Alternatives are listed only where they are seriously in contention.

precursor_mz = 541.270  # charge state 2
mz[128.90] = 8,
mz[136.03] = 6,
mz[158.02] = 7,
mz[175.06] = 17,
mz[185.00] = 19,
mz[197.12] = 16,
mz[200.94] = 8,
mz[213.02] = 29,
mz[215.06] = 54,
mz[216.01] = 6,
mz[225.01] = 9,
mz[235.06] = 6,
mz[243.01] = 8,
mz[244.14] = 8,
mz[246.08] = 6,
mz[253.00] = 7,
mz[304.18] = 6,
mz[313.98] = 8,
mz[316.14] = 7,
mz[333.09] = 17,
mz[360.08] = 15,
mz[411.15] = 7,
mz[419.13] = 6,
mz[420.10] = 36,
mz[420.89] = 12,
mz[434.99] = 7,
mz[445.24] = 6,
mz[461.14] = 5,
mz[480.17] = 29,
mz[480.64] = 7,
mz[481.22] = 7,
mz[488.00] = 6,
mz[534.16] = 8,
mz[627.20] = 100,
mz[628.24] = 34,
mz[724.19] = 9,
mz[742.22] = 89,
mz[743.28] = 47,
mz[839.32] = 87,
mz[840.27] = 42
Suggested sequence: ELPDFFSAR, probability 0.99
Elemental formula: C50H72N12O15
Monoisotopic mass: 1080.5240 Da
Matched intensity: 76%
Bonds covered: 7 of 8
Protein's organism: Trichodesmium erythraeum
Stretches of unproven order: E1-L2
Peak labels: 158.02 [y1-NH3] | 175.06 [y1] | 215.06 [a2] | 225.01 [b2-H2O] | 243.01 [b2] | 246.08 [y2] | 313.98 [y5++] | 316.14 [y3-NH3] | 333.09 [y3] | 411.15 [y7-H2O++] | 420.10 [y7++] | 480.17 [y4] | 627.20 [y5] | 628.24 [y5 M+1] | 724.19 [y6-H2O] | 742.22 [y6] | 743.28 [y6 M+1] | 839.32 [y7] | 840.27 [y7 M+1]

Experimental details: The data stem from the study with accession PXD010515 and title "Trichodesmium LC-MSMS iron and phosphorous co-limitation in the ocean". This one is from Trichodesmium erythraeum IMS101. Sample details: strain: IMS101. Proteins were proteolysed with trypsin. Acquisition was done on Orbitrap Fusion. Low-resolution MS/MS; allow 0.5 m/z on fragment masses.